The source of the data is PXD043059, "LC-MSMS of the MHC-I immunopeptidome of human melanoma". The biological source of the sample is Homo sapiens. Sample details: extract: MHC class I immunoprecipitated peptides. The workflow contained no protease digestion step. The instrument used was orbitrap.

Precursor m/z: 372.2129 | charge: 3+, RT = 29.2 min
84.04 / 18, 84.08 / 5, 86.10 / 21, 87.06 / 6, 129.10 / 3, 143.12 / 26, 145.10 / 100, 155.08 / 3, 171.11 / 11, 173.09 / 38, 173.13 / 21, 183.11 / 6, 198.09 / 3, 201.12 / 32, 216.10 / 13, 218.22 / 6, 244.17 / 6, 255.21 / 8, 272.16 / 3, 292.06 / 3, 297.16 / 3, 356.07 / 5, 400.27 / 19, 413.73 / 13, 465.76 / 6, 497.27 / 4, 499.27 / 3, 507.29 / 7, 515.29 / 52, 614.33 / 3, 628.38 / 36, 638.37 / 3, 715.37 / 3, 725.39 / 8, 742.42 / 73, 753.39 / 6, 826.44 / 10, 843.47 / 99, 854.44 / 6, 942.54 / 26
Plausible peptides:
1. TAVTNIDRPK [0.99]
Elemental formula: C47H83N15O16; Monoisotopic mass: 1113.6142 Da; Precursor mass error: +2.4 ppm; Intensity explained: 91%; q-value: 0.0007; Taxon: Homo sapiens; Order not fixed by the main ion series: P9-K10
Annotated peaks: 84.08 K-NH3 immonium; 86.10 L/I immonium; 87.06 N immonium; 129.10 y1-H2O; 143.12 int. AV-CO; 145.10 a2; 155.08 b2-H2O; 171.11 int. AV; 173.09 b2; 173.13 int. VT-CO; 183.11 int. VT-H2O; 198.09 int. TN-H2O; 201.12 int. VT; 216.10 int. TN; 244.17 y2; 272.16 b3; 400.27 y3; 413.73 y7-NH3^2+; 507.29 y9^2+; 515.29 y4; 628.38 y5; 715.37 b7; 725.39 y6-NH3; 742.42 y6; 826.44 y7-NH3; 843.47 y7; 854.44 b8-NH3; 942.54 y8